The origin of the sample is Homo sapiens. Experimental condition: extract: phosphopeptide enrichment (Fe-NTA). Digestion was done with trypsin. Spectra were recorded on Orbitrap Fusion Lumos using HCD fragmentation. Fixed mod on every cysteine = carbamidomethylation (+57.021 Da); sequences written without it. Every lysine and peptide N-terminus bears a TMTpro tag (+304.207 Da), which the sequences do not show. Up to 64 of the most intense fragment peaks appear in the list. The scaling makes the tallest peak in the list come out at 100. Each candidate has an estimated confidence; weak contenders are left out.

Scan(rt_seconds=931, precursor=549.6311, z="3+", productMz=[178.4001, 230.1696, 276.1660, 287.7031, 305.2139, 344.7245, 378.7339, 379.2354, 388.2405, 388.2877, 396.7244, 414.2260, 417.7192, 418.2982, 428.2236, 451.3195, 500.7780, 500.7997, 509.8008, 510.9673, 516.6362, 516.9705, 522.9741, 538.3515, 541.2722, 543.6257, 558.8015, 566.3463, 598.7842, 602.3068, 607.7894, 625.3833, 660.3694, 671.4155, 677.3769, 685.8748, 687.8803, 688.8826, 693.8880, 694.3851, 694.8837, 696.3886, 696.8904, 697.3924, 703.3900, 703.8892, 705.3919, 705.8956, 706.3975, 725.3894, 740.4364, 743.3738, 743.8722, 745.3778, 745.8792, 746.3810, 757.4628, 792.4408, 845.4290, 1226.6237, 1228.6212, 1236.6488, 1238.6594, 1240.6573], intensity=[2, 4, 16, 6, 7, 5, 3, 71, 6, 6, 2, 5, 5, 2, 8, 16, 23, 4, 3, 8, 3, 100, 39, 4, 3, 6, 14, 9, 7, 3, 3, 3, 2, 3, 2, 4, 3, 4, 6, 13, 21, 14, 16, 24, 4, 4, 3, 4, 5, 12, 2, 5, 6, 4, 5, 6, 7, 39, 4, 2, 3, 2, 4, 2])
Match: LRNS(ph)PEDK
Posterior probability: 99%
Modifications: phosphorylation on S4
Elemental formula: C55[13C]14H118N15[15N]4O24P
Explained intensity: 46%
Source protein: Eukaryotic translation initiation factor 4E-binding protein 1 (EIF4EBP1, Q13541)
Protein positions: 98-105
Organism: Homo sapiens
Neutral mass: 1645.871 Da
Termini: one end was not made by the enzyme
Residues the ladder does not order: P5-E6
Peaks accounted for:
287.7031 b2²⁺
305.2139 whole tag
344.7245 b3²⁺
379.2354 b4-H3PO4²⁺
396.7244 y4²⁺
418.2982 b1
428.2236 b4²⁺
451.3195 y1
516.9705 parent-H3PO4³⁺
541.2722 b6²⁺
543.6257 parent-H2O³⁺
566.3463 y2
598.7842 b7²⁺
671.4155 b3-NH3
677.3769 y3-H2O
757.4628 b4-H3PO4
792.4408 y4